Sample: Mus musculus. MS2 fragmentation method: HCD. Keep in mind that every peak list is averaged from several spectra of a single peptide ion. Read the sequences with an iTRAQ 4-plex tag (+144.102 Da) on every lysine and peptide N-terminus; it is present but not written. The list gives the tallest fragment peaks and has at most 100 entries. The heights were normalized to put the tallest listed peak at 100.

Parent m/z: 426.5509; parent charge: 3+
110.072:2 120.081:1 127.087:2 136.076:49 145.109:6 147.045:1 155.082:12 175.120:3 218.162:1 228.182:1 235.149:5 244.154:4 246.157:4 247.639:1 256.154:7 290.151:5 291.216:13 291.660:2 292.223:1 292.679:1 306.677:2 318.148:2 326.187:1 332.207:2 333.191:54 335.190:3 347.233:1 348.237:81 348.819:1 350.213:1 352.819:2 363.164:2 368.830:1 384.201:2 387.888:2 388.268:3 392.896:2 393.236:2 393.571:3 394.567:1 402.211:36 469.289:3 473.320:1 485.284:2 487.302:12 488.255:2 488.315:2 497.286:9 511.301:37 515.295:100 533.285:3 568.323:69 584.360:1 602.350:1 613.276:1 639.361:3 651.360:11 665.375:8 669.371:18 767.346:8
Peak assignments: 291.216: y1, 348.237: y2, 511.301: y3, 256.154: y3^2+, 568.323: y4, 665.375: y5, 333.191: y5^2+, 246.157: b1, 613.276: b4, 767.346: b6, 247.639: y3-17^2+, 402.211: b3-98, 515.295: b4-98, 669.371: b6-98, 218.162: a1, 127.087: PG-28 internal, 155.082: PG internal, 318.148: PGY internal, 136.076: immonium Y, 145.109: tag ion, 292.223: y1 13C
Candidates, best first:
1. TS[Phospho]SLPGYGK (confidence 55%)
2. TSS[Phospho]LPGYGK (confidence 45%)
The site of the modification is ambiguous.
Source protein: Actin-binding LIM protein 1 (Ablim1, Q8K4G5)
Position in protein: 736-744